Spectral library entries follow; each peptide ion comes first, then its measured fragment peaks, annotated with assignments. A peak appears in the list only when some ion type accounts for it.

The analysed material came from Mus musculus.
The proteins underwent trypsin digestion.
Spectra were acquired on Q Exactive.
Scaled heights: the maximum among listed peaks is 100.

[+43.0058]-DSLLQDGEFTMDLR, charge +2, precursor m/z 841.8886
120.080	9	F immonium
159.040	3	b1+
173.129	5	int. SL-CO
175.118	25	y1+
201.123	5	int. SL
228.061	14	b2-H2O+
242.149	11	int. LQ
244.093	3	int. QD
246.072	53	b2+
271.177	4	y2-NH3+
288.202	100	y2+
331.160	22	a3+
341.145	65	b3-H2O+
357.177	4	int. LQD
359.155	71	b3+
403.228	14	y3+
472.242	11	b4+
534.269	10	y4+
635.315	13	y5+
782.385	31	y6+
911.421	4	y7+
968.451	53	y8+
1083.475	39	y9+
1193.520	9	y10-H2O+
1194.505	18	y10-NH3+
1211.530	25	y10+
1324.612	12	y11+
Chance of being right: 85%

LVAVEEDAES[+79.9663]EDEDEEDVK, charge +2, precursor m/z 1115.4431
129.102	10	y1-H2O+
130.087	11	y1-NH3+
143.118	27	int. VA-CO
147.113	15	y1+
171.113	28	int. VA
185.165	50	a2+
187.071	2	int. DA
201.086	2	int. AE
201.123	3	int. VE-CO
213.160	91	b2+
229.117	16	int. VE
241.082	10	int. EE-H2O
245.077	8	int. ED
246.181	23	y2+
259.092	6	int. EE
270.181	6	int. VAV
284.197	100	b3+
300.155	14	int. AVE
343.199	2	y3-H2O+
355.270	18	a4+
356.108	12	int. EED-H2O
358.159	3	int. VEE
361.208	11	y3+
374.120	8	int. EED
383.265	8	b4+
399.225	6	int. VAVE
429.198	6	int. AVEE
472.240	3	y4-H2O+
473.188	6	int. VEED
489.144	2	int. EDED
490.252	11	y4+
512.311	2	b5+
619.290	18	y5+
734.315	16	y6+
756.380	2	b7+
845.352	3	y7-H2O+
863.361	11	y7+
978.389	14	y8+
1089.439	2	y9-H2O+
1107.438	3	y9+
1176.455	13	y10-H3PO4+
1274.437	7	y10+
1305.502	17	y11-H3PO4+
1376.543	11	y12-H3PO4+
1474.523	2	y12+
1491.555	12	y13-H3PO4+
1620.628	6	y14-H3PO4+
1749.648	6	y15-H3PO4+
1848.702	3	y16-H3PO4+
Chance of being right: 99%